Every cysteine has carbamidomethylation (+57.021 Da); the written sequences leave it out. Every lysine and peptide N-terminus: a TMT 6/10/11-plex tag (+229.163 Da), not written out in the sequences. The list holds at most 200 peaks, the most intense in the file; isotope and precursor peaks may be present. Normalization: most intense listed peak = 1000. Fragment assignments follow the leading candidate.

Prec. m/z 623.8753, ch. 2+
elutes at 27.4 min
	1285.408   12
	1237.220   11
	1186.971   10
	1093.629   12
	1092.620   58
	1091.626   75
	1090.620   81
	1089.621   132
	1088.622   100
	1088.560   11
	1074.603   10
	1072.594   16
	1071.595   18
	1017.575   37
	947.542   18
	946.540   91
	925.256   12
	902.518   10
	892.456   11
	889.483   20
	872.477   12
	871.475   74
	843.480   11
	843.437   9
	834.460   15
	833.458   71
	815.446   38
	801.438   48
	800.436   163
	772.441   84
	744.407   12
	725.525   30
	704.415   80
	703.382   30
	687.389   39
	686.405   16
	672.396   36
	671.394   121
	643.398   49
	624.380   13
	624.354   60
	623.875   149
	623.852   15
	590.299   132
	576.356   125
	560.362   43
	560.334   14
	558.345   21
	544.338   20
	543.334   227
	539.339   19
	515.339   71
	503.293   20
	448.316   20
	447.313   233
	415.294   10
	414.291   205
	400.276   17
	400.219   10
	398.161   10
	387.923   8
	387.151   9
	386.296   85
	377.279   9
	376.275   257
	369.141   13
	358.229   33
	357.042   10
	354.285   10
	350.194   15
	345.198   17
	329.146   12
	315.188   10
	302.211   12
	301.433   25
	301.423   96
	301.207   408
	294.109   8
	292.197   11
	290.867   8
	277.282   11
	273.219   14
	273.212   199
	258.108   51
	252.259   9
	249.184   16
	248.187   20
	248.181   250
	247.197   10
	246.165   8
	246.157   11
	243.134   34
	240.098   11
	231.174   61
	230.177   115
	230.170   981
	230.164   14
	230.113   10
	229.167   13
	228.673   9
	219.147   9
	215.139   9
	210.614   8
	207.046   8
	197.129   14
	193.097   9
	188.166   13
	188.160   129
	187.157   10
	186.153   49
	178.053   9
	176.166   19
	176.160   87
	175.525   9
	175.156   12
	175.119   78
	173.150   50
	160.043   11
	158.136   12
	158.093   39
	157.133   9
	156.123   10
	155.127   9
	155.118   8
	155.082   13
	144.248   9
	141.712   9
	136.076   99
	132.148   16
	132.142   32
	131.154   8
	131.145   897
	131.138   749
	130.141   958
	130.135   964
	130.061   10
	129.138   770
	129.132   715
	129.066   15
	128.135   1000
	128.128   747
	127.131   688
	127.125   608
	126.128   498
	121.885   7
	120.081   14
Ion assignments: tag reporter (126.128); tag reporter (127.125); tag reporter (127.131); tag reporter (128.128); tag reporter (128.135); tag reporter (129.132); tag reporter (129.138); tag reporter (130.135); tag reporter (130.141); tag reporter (131.138); tag reporter (131.145); tag reporter+i (132.142); tag reporter+i (132.148); internal LE-CO (215.139); internal EQ-CO (230.113); cleaved tag (230.170); cleaved tag+i (231.174); internal EQ-H2O (240.098); internal LE (243.134); internal EQ (258.108); a1 (273.212); b1 (301.207); b1+i (302.211); internal QEA (329.146); internal EQE-H2O (369.141); y1 (376.275); y1+i (377.279); a2 (386.296); internal EQE (387.151); b2 (414.291); b2+i (415.294); y2 (447.313); y2+i (448.316); a3 (515.339); b3 (543.334); b3+i (544.338); y3-H2O (558.345); y3 (576.356); prec^2 (623.875); prec^2+i (624.380); a4 (643.398); b4 (671.394); b4+i (672.396); y4-H2O (686.405); y4-NH3 (687.389); y4 (704.415); a5 (772.441); b5 (800.436); b5+i (801.438); y5-H2O (815.446); y5 (833.458); y5+i (834.460); a6 (843.480); b6 (871.475); b6+i (872.477); y6 (946.540); y6+i (947.542)
Best hit: ALEQEAK
Chance of being right: 0.99
Also possible: nothing close
Modifications: only the fixed ones; Chemical formula: C49[13C]8H97N11[15N]2O17; Monoisotopic mass: 1245.7334 Da; Mass error: +2.1 ppm; Bond coverage: 6 of 6; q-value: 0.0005; Precursor neutral mass: 1245.736 Da; Stretches of unproven order: none

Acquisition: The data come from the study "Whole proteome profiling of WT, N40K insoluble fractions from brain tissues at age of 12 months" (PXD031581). The biological source of the sample is Mus musculus. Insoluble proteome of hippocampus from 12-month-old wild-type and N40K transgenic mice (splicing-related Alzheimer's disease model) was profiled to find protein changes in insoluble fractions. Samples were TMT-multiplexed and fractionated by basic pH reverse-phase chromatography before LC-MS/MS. Digested with trypsin. The instrument was Q Exactive HF, and the fragmentation method was HCD.